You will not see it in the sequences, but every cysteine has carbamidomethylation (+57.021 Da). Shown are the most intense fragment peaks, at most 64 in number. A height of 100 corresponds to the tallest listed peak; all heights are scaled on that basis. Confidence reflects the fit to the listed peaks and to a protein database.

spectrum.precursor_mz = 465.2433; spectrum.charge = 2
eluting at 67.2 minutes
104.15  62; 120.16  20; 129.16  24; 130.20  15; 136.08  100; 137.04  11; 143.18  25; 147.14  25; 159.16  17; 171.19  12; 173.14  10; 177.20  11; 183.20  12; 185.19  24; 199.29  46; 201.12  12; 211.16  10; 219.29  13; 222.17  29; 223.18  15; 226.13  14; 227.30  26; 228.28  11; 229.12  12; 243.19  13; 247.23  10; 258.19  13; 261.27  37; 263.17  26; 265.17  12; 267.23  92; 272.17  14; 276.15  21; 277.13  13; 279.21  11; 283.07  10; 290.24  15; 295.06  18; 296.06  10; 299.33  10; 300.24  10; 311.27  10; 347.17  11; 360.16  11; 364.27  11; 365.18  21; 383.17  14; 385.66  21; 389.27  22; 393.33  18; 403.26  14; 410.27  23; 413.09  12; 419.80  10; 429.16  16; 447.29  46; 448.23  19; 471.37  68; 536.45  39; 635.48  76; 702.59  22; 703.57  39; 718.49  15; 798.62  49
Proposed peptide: MYVFLEK
P(correct): 99%
Also possible: none
PTMs: none; Theoretical neutral mass: 928.4728 Da; Matched intensity: 34%; Source protein: Large ribosomal subunit protein uL5 (rplE, Q9RXJ0); Precursor neutral mass: 928.472 Da; Order taken from the database: none
Peak annotations:
120.16,Imm-F
129.16,y1-H2O
136.08,Imm-Y
147.14,y1
258.19,y2-H2O
267.23,a2
276.15,y2
295.06,b2
389.27,y3
536.45,y4
635.48,y5
798.62,y6

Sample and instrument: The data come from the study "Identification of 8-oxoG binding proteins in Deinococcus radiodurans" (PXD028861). The biological material was derived from Deinococcus radiodurans R1 = ATCC 13939 = DSM 20539. Experimental condition: strain: R1 (ATCC 13939); material: whole-cell lysate; genotype: wild type; treatment: 8-oxoG-modified RNA bait; medium: TGY; time: harvested at OD600 0.8; extract: RNA affinity pull-down eluate. Proteolytic enzyme: trypsin. The fragments were produced by HCD. Fragment tolerance: 0.5 m/z.